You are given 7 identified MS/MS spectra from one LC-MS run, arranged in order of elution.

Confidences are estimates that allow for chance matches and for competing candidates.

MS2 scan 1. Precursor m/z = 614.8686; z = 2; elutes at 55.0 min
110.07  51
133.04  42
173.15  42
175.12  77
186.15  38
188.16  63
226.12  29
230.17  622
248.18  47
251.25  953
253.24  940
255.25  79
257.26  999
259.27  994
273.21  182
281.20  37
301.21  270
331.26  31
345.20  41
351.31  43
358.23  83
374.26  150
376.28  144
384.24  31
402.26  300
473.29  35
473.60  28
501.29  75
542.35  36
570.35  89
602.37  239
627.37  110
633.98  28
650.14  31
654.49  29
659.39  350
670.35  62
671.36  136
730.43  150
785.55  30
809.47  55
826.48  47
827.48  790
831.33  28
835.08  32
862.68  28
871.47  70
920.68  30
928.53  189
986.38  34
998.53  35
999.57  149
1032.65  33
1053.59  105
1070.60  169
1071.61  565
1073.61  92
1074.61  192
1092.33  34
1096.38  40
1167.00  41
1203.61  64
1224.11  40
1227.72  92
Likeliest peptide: (tmt)-ATPAGPEK(tmt)
Posterior probability: 0.99
Alternative assignments: n/a
Monoisotopic mass: 1227.7229 Da
Precursor error: -0.2 ppm
Bonds covered: 6 of 7
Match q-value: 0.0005
Order not fixed by the main ion series: P6-E7
Identified fragments:
110.07  51 [?]
133.04  42 [?]
173.15  42 [?]
175.12  77 [?]
186.15  38 [?]
188.16  63 [?]
226.12  29 [PAG internal]
230.17  622 [whole tag]
248.18  47 [?]
251.25  953 [?]
253.24  940 [?]
255.25  79 [?]
257.26  999 [?]
259.27  994 [?]
273.21  182 [a1]
281.20  37 [?]
301.21  270 [b1]
331.26  31 [?]
345.20  41 [?]
351.31  43 [?]
358.23  83 [?]
374.26  150 [a2]
376.28  144 [y1]
384.24  31 [b2-H2O]
402.26  300 [b2]
473.29  35 [?]
473.60  28 [?]
501.29  75 [?]
542.35  36 [a4]
570.35  89 [b4]
602.37  239 [y3]
627.37  110 [b5]
633.98  28 [?]
650.14  31 [?]
654.49  29 [?]
659.39  350 [y4]
670.35  62 [?]
671.36  136 [?]
730.43  150 [y5]
785.55  30 [?]
809.47  55 [y6-H2O]
826.48  47 [?]
827.48  790 [y6]
831.33  28 [?]
835.08  32 [?]
862.68  28 [?]
871.47  70 [?]
920.68  30 [?]
928.53  189 [y7]
986.38  34 [?]
998.53  35 [?]
999.57  149 [?]
1032.65  33 [?]
1053.59  105 [?]
1070.60  169 [?]
1071.61  565 [?]
1073.61  92 [?]
1074.61  192 [?]
1092.33  34 [?]
1096.38  40 [?]
1167.00  41 [?]
1203.61  64 [?]
1224.11  40 [?]
1227.72  92 [?]

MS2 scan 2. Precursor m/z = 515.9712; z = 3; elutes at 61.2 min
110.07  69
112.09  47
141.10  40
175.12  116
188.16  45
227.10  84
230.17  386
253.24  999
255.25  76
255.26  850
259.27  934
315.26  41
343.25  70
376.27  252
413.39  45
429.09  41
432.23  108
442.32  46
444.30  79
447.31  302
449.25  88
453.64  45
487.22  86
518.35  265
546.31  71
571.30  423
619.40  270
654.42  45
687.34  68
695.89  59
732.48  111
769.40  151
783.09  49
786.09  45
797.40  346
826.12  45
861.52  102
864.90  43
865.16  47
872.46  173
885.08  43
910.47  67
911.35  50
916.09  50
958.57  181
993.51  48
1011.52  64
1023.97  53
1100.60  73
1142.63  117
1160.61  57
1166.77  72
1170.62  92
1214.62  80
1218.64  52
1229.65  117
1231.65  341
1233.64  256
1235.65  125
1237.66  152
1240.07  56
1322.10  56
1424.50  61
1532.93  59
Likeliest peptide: (tmt)-SDRPELTAAK(tmt)
Posterior probability: 0.99
Alternative assignments: n/a
Monoisotopic mass: 1544.8928 Da
Precursor error: -0.7 ppm
Bonds covered: 8 of 9
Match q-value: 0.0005
Order not fixed by the main ion series: S1-D2
Identified fragments:
110.07  69 [?]
112.09  47 [imm(R-NH3)]
141.10  40 [?]
175.12  116 [?]
188.16  45 [?]
227.10  84 [?]
230.17  386 [whole tag]
253.24  999 [?]
255.25  76 [?]
255.26  850 [?]
259.27  934 [?]
315.26  41 [?]
343.25  70 [?]
376.27  252 [y1]
413.39  45 [?]
429.09  41 [?]
432.23  108 [b2]
442.32  46 [?]
444.30  79 [?]
447.31  302 [y2]
449.25  88 [?]
453.64  45 [?]
487.22  86 [?]
518.35  265 [y3]
546.31  71 [?]
571.30  423 [b3-NH3]
619.40  270 [y4]
654.42  45 [?]
687.34  68 [?]
695.89  59 [?]
732.48  111 [y5]
769.40  151 [?]
783.09  49 [?]
786.09  45 [?]
797.40  346 [b5-NH3]
826.12  45 [?]
861.52  102 [y6]
864.90  43 [?]
865.16  47 [?]
872.46  173 [?]
885.08  43 [?]
910.47  67 [b6-NH3]
911.35  50 [?]
916.09  50 [?]
958.57  181 [y7]
993.51  48 [?]
1011.52  64 [b7-NH3]
1023.97  53 [?]
1100.60  73 [?]
1142.63  117 [a9]
1160.61  57 [?]
1166.77  72 [?]
1170.62  92 [b9]
1214.62  80 [?]
1218.64  52 [?]
1229.65  117 [?]
1231.65  341 [?]
1233.64  256 [?]
1235.65  125 [?]
1237.66  152 [?]
1240.07  56 [?]
1322.10  56 [?]
1424.50  61 [?]
1532.93  59 [?]

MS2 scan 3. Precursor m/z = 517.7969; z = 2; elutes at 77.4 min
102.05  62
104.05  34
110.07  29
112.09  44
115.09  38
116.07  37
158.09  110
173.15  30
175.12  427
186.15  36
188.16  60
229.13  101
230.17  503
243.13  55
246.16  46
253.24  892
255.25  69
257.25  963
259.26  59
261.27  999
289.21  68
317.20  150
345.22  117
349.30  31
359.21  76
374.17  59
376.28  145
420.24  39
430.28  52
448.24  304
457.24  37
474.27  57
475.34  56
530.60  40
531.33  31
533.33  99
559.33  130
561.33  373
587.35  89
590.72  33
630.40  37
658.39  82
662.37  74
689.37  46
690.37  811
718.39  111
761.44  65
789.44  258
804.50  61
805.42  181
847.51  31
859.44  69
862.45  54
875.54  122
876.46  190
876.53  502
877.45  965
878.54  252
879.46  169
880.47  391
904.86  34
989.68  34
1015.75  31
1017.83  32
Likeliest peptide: (tmt)-SMIEVAR
Posterior probability: 0.99
Alternative assignments: n/a
Monoisotopic mass: 1033.5793 Da
Precursor error: -0.1 ppm
Bonds covered: 6 of 6
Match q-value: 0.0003
Order not fixed by the main ion series: none
Identified fragments:
102.05  62 [imm(E)]
104.05  34 [imm(M)]
110.07  29 [?]
112.09  44 [imm(R-NH3)]
115.09  38 [?]
116.07  37 [?]
158.09  110 [y1-NH3]
173.15  30 [?]
175.12  427 [y1]
186.15  36 [?]
188.16  60 [?]
229.13  101 [y2-NH3]
230.17  503 [whole tag]
243.13  55 [?]
246.16  46 [y2]
253.24  892 [?]
255.25  69 [?]
257.25  963 [?]
259.26  59 [?]
261.27  999 [?]
289.21  68 [a1]
317.20  150 [b1]
345.22  117 [y3]
349.30  31 [?]
359.21  76 [?]
374.17  59 [MIE internal]
376.28  145 [?]
420.24  39 [a2]
430.28  52 [?]
448.24  304 [b2]
457.24  37 [y4-NH3]
474.27  57 [y4]
475.34  56 [?]
530.60  40 [?]
531.33  31 [?]
533.33  99 [a3]
559.33  130 [?]
561.33  373 [b3]
587.35  89 [y5]
590.72  33 [?]
630.40  37 [?]
658.39  82 [?]
662.37  74 [a4]
689.37  46 [?]
690.37  811 [b4]
718.39  111 [y6]
761.44  65 [a5]
789.44  258 [b5]
804.50  61 [?]
805.42  181 [?]
847.51  31 [?]
859.44  69 [?]
862.45  54 [?]
875.54  122 [?]
876.46  190 [?]
876.53  502 [?]
877.45  965 [?]
878.54  252 [?]
879.46  169 [?]
880.47  391 [?]
904.86  34 [?]
989.68  34 [?]
1015.75  31 [?]
1017.83  32 [?]

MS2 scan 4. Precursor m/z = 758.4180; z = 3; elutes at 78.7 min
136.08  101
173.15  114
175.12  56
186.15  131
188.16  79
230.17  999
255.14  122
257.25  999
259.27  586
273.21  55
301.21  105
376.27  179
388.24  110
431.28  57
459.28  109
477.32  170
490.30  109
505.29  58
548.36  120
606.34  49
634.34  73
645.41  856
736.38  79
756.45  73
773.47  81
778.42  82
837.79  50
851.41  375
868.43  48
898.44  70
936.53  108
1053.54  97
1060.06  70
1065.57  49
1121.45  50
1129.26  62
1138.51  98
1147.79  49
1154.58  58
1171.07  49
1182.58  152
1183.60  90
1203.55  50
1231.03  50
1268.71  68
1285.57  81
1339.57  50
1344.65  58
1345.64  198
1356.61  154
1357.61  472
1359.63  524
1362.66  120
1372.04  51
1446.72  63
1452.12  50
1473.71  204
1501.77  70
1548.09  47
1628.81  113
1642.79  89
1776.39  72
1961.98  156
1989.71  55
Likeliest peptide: (tmt)-ASAYNDK(tmt)EYQPATK(tmt)
Posterior probability: 0.99
Alternative assignments: n/a
Monoisotopic mass: 2272.2308 Da
Precursor error: +0.6 ppm
Bonds covered: 12 of 13
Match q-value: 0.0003
Order not fixed by the main ion series: Y4-N5
Identified fragments:
136.08  101 [imm(Y)]
173.15  114 [?]
175.12  56 [?]
186.15  131 [?]
188.16  79 [?]
230.17  999 [whole tag]
255.14  122 [?]
257.25  999 [?]
259.27  586 [?]
273.21  55 [a1]
301.21  105 [b1]
376.27  179 [y1]
388.24  110 [b2]
431.28  57 [a3]
459.28  109 [b3]
477.32  170 [y2]
490.30  109 [?]
505.29  58 [?]
548.36  120 [y3]
606.34  49 [?]
634.34  73 [?]
645.41  856 [y4]
736.38  79 [b5]
756.45  73 [y5-NH3]
773.47  81 [y5]
778.42  82 [K(tmt)EYQ internal]
837.79  50 [?]
851.41  375 [b6]
868.43  48 [?]
898.44  70 [?]
936.53  108 [y6]
1053.54  97 [?]
1060.06  70 [?]
1065.57  49 [y7]
1121.45  50 [?]
1129.26  62 [?]
1138.51  98 [?]
1147.79  49 [?]
1154.58  58 [?]
1171.07  49 [?]
1182.58  152 [?]
1183.60  90 [?]
1203.55  50 [?]
1231.03  50 [?]
1268.71  68 [?]
1285.57  81 [?]
1339.57  50 [?]
1344.65  58 [?]
1345.64  198 [?]
1356.61  154 [?]
1357.61  472 [?]
1359.63  524 [?]
1362.66  120 [?]
1372.04  51 [?]
1446.72  63 [?]
1452.12  50 [?]
1473.71  204 [?]
1501.77  70 [?]
1548.09  47 [?]
1628.81  113 [b10]
1642.79  89 [?]
1776.39  72 [?]
1961.98  156 [?]
1989.71  55 [?]

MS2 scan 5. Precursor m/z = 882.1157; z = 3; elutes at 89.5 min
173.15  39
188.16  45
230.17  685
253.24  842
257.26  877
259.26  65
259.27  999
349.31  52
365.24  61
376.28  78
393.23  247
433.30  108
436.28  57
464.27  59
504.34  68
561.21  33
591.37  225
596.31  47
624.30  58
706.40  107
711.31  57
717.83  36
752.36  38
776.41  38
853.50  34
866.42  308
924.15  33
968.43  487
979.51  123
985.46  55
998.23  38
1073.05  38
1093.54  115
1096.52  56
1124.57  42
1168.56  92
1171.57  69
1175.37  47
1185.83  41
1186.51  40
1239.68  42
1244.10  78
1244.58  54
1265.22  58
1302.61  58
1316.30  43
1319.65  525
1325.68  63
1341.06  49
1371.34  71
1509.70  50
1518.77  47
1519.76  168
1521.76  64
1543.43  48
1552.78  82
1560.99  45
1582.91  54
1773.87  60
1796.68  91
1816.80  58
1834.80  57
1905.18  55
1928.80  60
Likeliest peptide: (tmt)-YAC(cam)QTDK(tmt)PENIC(cam)DSAGK(tmt)
Posterior probability: 0.99
Alternative assignments: n/a
Monoisotopic mass: 2643.3241 Da
Precursor error: +0.4 ppm
Bonds covered: 14 of 16
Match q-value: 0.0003
Order not fixed by the main ion series: T5-D6, P8-E9
Identified fragments:
173.15  39 [?]
188.16  45 [?]
230.17  685 [whole tag]
253.24  842 [?]
257.26  877 [?]
259.26  65 [?]
259.27  999 [?]
349.31  52 [?]
365.24  61 [a1]
376.28  78 [y1]
393.23  247 [b1]
433.30  108 [y2]
436.28  57 [a2]
464.27  59 [b2]
504.34  68 [y3]
561.21  33 [?]
591.37  225 [y4]
596.31  47 [a3]
624.30  58 [b3]
706.40  107 [y5]
711.31  57 [?]
717.83  36 [?]
752.36  38 [b4]
776.41  38 [?]
853.50  34 [?]
866.42  308 [y6]
924.15  33 [?]
968.43  487 [b6]
979.51  123 [y7]
985.46  55 [?]
998.23  38 [?]
1073.05  38 [?]
1093.54  115 [y8]
1096.52  56 [?]
1124.57  42 [?]
1168.56  92 [?]
1171.57  69 [?]
1175.37  47 [?]
1185.83  41 [?]
1186.51  40 [?]
1239.68  42 [?]
1244.10  78 [?]
1244.58  54 [?]
1265.22  58 [?]
1302.61  58 [y10-NH3]
1316.30  43 [?]
1319.65  525 [y10]
1325.68  63 [b7]
1341.06  49 [?]
1371.34  71 [?]
1509.70  50 [?]
1518.77  47 [?]
1519.76  168 [?]
1521.76  64 [?]
1543.43  48 [?]
1552.78  82 [?]
1560.99  45 [?]
1582.91  54 [?]
1773.87  60 [?]
1796.68  91 [?]
1816.80  58 [?]
1834.80  57 [?]
1905.18  55 [?]
1928.80  60 [?]

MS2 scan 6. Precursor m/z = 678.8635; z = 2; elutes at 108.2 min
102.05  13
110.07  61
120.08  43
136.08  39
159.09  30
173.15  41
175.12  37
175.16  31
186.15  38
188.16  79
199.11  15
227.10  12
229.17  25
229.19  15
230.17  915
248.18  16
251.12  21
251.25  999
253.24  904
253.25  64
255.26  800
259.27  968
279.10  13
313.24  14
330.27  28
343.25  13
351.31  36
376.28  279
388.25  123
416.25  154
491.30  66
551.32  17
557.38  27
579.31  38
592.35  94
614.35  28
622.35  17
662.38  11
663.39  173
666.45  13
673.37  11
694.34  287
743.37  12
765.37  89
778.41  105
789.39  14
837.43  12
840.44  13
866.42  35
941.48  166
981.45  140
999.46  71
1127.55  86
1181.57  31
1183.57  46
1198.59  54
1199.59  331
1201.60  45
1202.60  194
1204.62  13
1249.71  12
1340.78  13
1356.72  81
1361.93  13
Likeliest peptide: (tmt)-WYDATDK(tmt)
Posterior probability: 0.99
Alternative assignments: n/a
Monoisotopic mass: 1355.7127 Da
Precursor error: -0.2 ppm
Bonds covered: 6 of 6
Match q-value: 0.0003
Order not fixed by the main ion series: none
Identified fragments:
102.05  13 [?]
110.07  61 [?]
120.08  43 [?]
136.08  39 [imm(Y)]
159.09  30 [imm(W)]
173.15  41 [?]
175.12  37 [?]
175.16  31 [?]
186.15  38 [?]
188.16  79 [?]
199.11  15 [?]
227.10  12 [?]
229.17  25 [?]
229.19  15 [?]
230.17  915 [whole tag]
248.18  16 [?]
251.12  21 [?]
251.25  999 [?]
253.24  904 [?]
253.25  64 [?]
255.26  800 [?]
259.27  968 [?]
279.10  13 [?]
313.24  14 [?]
330.27  28 [?]
343.25  13 [?]
351.31  36 [?]
376.28  279 [y1]
388.25  123 [a1]
416.25  154 [b1]
491.30  66 [y2]
551.32  17 [a2]
557.38  27 [?]
579.31  38 [b2]
592.35  94 [y3]
614.35  28 [?]
622.35  17 [?]
662.38  11 [?]
663.39  173 [y4]
666.45  13 [?]
673.37  11 [?]
694.34  287 [b3]
743.37  12 [?]
765.37  89 [b4]
778.41  105 [y5]
789.39  14 [?]
837.43  12 [?]
840.44  13 [?]
866.42  35 [b5]
941.48  166 [y6]
981.45  140 [b6]
999.46  71 [?]
1127.55  86 [?]
1181.57  31 [?]
1183.57  46 [?]
1198.59  54 [?]
1199.59  331 [?]
1201.60  45 [?]
1202.60  194 [?]
1204.62  13 [?]
1249.71  12 [?]
1340.78  13 [?]
1356.72  81 [p]
1361.93  13 [?]

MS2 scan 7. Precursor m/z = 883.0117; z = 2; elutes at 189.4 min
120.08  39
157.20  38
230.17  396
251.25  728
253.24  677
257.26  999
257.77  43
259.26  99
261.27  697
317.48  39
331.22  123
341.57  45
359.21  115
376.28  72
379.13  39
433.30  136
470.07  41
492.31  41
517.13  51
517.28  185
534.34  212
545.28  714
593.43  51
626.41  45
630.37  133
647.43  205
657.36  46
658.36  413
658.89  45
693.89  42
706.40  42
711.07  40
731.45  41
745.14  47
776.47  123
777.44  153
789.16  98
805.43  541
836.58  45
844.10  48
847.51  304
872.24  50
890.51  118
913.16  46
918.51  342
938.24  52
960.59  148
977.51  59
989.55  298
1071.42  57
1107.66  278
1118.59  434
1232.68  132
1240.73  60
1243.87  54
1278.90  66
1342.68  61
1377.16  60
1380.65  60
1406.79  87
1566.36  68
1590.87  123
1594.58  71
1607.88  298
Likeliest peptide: (tmt)-EGEIFLAELTGK(tmt)
Posterior probability: 0.99
Alternative assignments: n/a
Monoisotopic mass: 1764.0075 Da
Precursor error: +0.8 ppm
Bonds covered: 10 of 11
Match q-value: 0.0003
Order not fixed by the main ion series: G2-E3
Identified fragments:
120.08  39 [imm(F)]
157.20  38 [?]
230.17  396 [whole tag]
251.25  728 [?]
253.24  677 [?]
257.26  999 [?]
257.77  43 [?]
259.26  99 [?]
261.27  697 [?]
317.48  39 [?]
331.22  123 [a1]
341.57  45 [?]
359.21  115 [b1]
376.28  72 [y1]
379.13  39 [?]
433.30  136 [y2]
470.07  41 [?]
492.31  41 [?]
517.13  51 [?]
517.28  185 [a3]
534.34  212 [y3]
545.28  714 [b3]
593.43  51 [?]
626.41  45 [?]
630.37  133 [a4]
647.43  205 [y4]
657.36  46 [?]
658.36  413 [b4]
658.89  45 [?]
693.89  42 [?]
706.40  42 [?]
711.07  40 [?]
731.45  41 [?]
745.14  47 [?]
776.47  123 [y5]
777.44  153 [a5]
789.16  98 [?]
805.43  541 [b5]
836.58  45 [?]
844.10  48 [?]
847.51  304 [y6]
872.24  50 [?]
890.51  118 [a6]
913.16  46 [?]
918.51  342 [b6]
938.24  52 [?]
960.59  148 [y7]
977.51  59 [?]
989.55  298 [b7]
1071.42  57 [?]
1107.66  278 [y8]
1118.59  434 [b8]
1232.68  132 [?]
1240.73  60 [?]
1243.87  54 [?]
1278.90  66 [?]
1342.68  61 [?]
1377.16  60 [?]
1380.65  60 [?]
1406.79  87 [?]
1566.36  68 [?]
1590.87  123 [?]
1594.58  71 [?]
1607.88  298 [?]

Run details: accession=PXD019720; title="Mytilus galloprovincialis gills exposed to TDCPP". Origin (species): Mytilus galloprovincialis. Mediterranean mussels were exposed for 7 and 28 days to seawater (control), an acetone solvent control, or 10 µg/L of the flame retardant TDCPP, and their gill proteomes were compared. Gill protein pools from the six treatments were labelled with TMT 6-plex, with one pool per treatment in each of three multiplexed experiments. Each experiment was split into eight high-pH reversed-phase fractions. Experimental condition: run type: fraction series; material: gills; mixed conditions: control, solvent control (acetone) and TDCPP 10 µg/L at 7 and 28 days; extract: high pH reversed-phase peptide fraction; fraction: fraction 4. Proteolytic enzyme: trypsin. Instrument | LTQ Orbitrap Elite.